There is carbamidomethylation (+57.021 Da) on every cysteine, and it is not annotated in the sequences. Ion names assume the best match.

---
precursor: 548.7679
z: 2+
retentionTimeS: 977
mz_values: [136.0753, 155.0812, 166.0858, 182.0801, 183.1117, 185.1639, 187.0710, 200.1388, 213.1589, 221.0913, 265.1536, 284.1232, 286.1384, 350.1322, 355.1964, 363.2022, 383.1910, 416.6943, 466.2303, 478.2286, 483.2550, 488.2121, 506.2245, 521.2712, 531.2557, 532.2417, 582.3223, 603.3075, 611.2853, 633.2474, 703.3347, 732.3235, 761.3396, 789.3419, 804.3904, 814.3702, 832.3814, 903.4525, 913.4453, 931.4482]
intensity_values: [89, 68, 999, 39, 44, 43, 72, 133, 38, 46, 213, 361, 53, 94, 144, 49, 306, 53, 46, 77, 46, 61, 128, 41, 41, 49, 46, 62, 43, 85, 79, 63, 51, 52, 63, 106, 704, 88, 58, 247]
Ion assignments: y1 +F (166.0858), y2 +V (265.1536), b2 +AK (200.1388), b3 +Y (363.2022), b7 (703.3347), b8 +E (832.3814), b8^2+ (416.6943), b9 +V (931.4482), b9^2+ (466.2303), b2-17 (183.1117), b5-18 (531.2557), b5-17 (532.2417), b8-18 (814.3702), b9-18 (913.4453), a8 (804.3904), a9 (903.4525), internal-PG (155.0812), internal-GE (187.0710), internal-YG (221.0913), internal-GEP (284.1232), internal-GEV (286.1384), internal-YGE (350.1322), internal-PGEV (383.1910), internal-KYGE (478.2286), imm. Y (136.0753)
Match: AKYGEPGEVF
Conf.: high, 99%
Modified residues: none
Mass error: -2.2 ppm
Matched intensity: 81%
Protein: Splicing factor, proline- and glutamine-rich (Sfpq, Q8VIJ6)
Organism: Mus musculus

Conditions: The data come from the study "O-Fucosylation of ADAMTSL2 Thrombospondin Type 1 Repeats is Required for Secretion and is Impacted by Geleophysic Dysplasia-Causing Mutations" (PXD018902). Source organism: Mus musculus. Sample conditions: strain: HEK293T (expression host); material: purified recombinant ADAMTSL2-Myc-6xHis protein. Digestion was done with chymotrypsin. Mass spectrometer: Q Exactive. Fragmentation method: HCD.